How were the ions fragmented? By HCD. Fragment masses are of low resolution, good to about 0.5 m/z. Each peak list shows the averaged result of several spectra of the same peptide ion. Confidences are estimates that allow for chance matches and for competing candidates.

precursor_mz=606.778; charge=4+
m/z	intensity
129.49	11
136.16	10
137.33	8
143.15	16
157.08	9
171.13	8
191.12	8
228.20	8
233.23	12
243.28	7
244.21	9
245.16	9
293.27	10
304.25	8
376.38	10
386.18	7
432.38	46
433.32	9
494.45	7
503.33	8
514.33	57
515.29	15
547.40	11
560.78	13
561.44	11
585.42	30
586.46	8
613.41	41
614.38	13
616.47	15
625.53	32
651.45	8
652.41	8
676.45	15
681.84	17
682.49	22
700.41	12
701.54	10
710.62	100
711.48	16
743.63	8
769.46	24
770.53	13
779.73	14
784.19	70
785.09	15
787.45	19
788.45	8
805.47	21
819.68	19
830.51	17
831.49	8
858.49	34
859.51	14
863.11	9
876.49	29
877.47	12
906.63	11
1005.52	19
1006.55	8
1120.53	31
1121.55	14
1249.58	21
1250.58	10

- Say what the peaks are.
  244.21 [a2]; 304.25 [y2]; 386.18 [b3]; 432.38 [y3]; 433.32 [y3 iso1]; 514.33 [b5]; 515.29 [b5 iso1]; 547.40 [y4]; 560.78 [y9^2+]; 585.42 [a6]; 613.41 [b6]; 614.38 [b6 iso1]; 625.53 [y10^2+]; 676.45 [y5]; 681.84 [y11^2+]; 700.41 [b7]; 710.62 [y12^2+ or b14^2+]; 769.46 [b8-H2O]; 770.53 [b8-H2O iso1]; 784.19 [y13^2+]; 787.45 [b8]; 805.47 [y6]; 819.68 [y14^2+]; 830.51 [a9]; 858.49 [b9]; 859.51 [b9 iso1]; 863.11 [y15^2+]; 876.49 [y7]; 877.47 [y7 iso1]; 906.63 [y16^2+]; 1005.52 [y8 or b10]; 1120.53 [y9]; 1121.55 [y9 iso1]; 1249.58 [y10]; 1250.58 [y10 iso1]

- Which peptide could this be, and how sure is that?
  DRNAGVSSAFGLEDEAEEDKRE
Match confidence: 99%

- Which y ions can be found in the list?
  y2, y3, y4, y5, y6, y7, y9, y10, y11, y13, y14, y15 and y16.

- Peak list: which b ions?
  b3, b5, b6, b7, b8 and b9.

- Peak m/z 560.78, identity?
  The peak at m/z 560.78 is the ion y9^2+, which here means the last 9 residues (DEAEEDKRE), charge 2+.